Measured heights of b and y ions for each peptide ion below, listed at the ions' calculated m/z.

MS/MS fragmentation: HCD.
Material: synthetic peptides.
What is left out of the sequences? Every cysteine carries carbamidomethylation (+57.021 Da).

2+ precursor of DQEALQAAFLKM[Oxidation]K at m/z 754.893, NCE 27
147.1128  140 y1+,
244.0928  870 b2+,
294.1482  380 y2+,
373.1354  740 b3+,
422.2432  370 y3+,
444.1725  1000 b4+,
476.7679  50 y8++,
533.3099  60 y9++,
535.3272  280 y4+,
557.2566  430 b5+,
568.8284  250 y10++,
633.3497  300 y11++,
682.3956  360 y5+,
685.3151  140 b6+,
697.3790  360 y12++,
753.4327  420 y6+,
824.4698  700 y7+,
827.3893  170 b8+,
952.5284  660 y8+,
974.4578  160 b9+,
1065.6125  470 y9+,
1087.5419  90 b10+,
1136.6497  470 y10+,
1265.6923  330 y11+,
1362.6722  40 b12+

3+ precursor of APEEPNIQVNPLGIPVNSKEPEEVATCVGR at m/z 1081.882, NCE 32
169.0972  192 b2+,
175.1190  154 y1+,
232.1404  96 y2+,
298.1397  269 b3+,
331.2088  58 y3+,
427.1823  461 b4+,
559.2690  77 y10++,
592.2872  135 y5+,
663.3243  154 y6+,
731.3538  77 y13++,
751.3621  173 b7+,
762.3927  154 y7+,
788.3752  96 y14++,
879.4207  135 b8+,
886.4358  750 y16++,
891.4353  115 y8+,
942.9778  58 y17++,
971.4886  154 y18++,
978.4891  135 b9+,
1076.5570  365 y20++,
1092.5320  231 b10+,
1117.5306  1000 y10+,
1133.5785  173 y21++,
1183.1127  77 y22++,
1246.5732  346 y11+,
1247.1420  77 y23++,
1303.6840  135 y24++,
1359.6903  115 b13+,
1360.7054  58 y25++,
1374.6682  77 y12+,
1409.2318  154 y26++,
1461.7002  58 y13+,
1472.7744  58 b14+,
1473.7531  96 y27++,
1575.7432  96 y14+,
1771.8644  385 y16+

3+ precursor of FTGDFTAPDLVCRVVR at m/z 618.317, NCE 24
175.1190  10 y1+,
249.1234  270 b2+,
421.1718  80 b4+,
451.2737  50 y7++,
557.3135  130 y9++,
568.2402  30 b5+,
592.8320  160 y10++,
643.3559  330 y11++,
716.8901  260 y12++,
774.4036  100 y13++,
802.9143  1000 y14++,
853.4382  190 y15++

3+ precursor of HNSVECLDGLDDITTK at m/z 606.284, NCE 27
147.1128  70 y1+,
219.6084  20 b4++,
248.1605  110 y2+,
252.1091  100 b2+,
284.1297  130 b5++,
339.1411  40 b3+,
349.2082  220 y3+,
364.1451  180 b6++,
403.2187  30 y7++,
420.6871  110 b7++,
431.7295  30 y8++,
438.2096  280 b4+,
462.2922  90 y4+,
478.2005  40 b8++,
489.2429  40 y9++,
506.7113  50 b9++,
545.7850  30 y10++,
567.2521  700 b5+,
577.3192  180 y5+,
625.8003  30 y11++,
692.3461  1000 y6+,
727.2828  990 b6+,
805.4302  180 y7+,
840.3669  190 b7+,
862.4517  730 y8+,
955.3938  140 b8+,
977.4786  920 y9+,
1012.4153  340 b9+,
1090.5626  110 y10+,
1355.5532  30 b12+

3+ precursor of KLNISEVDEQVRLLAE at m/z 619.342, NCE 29
148.0604  970 y1+,
219.0975  790 y2+,
242.1863  40 b2+,
332.1816  30 y3+,
356.2292  40 b3+,
392.7318  20 b7++,
414.7505  10 y7++,
445.2657  30 y4+,
450.2453  30 b8++,
469.3133  170 b4+,
514.7666  30 b9++,
556.3453  50 b5+,
578.7958  10 b10++,
586.3195  10 y10++,
601.3668  300 y5+,
685.3879  320 b6+,
700.4352  300 y6+,
706.3806  450 b12++,
762.9227  820 b13++,
784.4564  170 b7+,
819.4647  1000 b14++,
828.4938  180 y7+,
854.9832  630 b15++,
899.4833  200 b8+,
957.5364  80 y8+,
1028.5259  60 b9+,
1072.5634  90 y9+,
1156.5845  50 b10+

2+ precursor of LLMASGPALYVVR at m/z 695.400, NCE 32
175.1190  100 y1+,
227.1754  870 b2+,
274.1874  50 y2+,
358.2159  180 b3+,
373.2558  70 y3+,
409.2502  100 y7++,
429.2530  50 b4+,
437.7609  30 y8++,
481.2769  10 y9++,
516.2850  10 b5+,
536.3191  180 y4+,
573.3065  60 b6+,
582.3157  10 y11++,
649.4032  100 y5+,
720.4403  60 y6+,
817.4930  540 y7+,
874.5145  640 y8+,
961.5466  1000 y9+,
1032.5836  780 y10+,
1163.6241  640 y11+,
1276.7083  30 y12+

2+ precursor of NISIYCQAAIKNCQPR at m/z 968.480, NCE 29
175.1190  30 y1+,
228.1343  650 b2+,
272.1717  240 y2+,
315.1663  250 b3+,
400.2303  90 y3+,
428.2504  90 b4+,
529.2822  30 y9++,
560.2609  150 y4+,
591.3137  70 b5+,
673.3268  230 y11++,
674.3039  510 y5+,
751.3444  40 b6+,
754.8585  550 y12++,
802.3988  790 y6+,
811.4005  230 y13++,
854.9165  1000 y14++,
879.4029  50 b7+,
911.4586  130 y15++,
915.4829  480 y7+,
950.4400  180 b8+,
986.5200  620 y8+,
1021.4772  100 b9+,
1057.5571  650 y9+,
1134.5612  50 b10+,
1185.6157  450 y10+,
1345.6464  730 y11+,
1508.7097  950 y12+,
1621.7937  150 y13+,
1664.7883  60 b14+,
1708.8258  230 y14+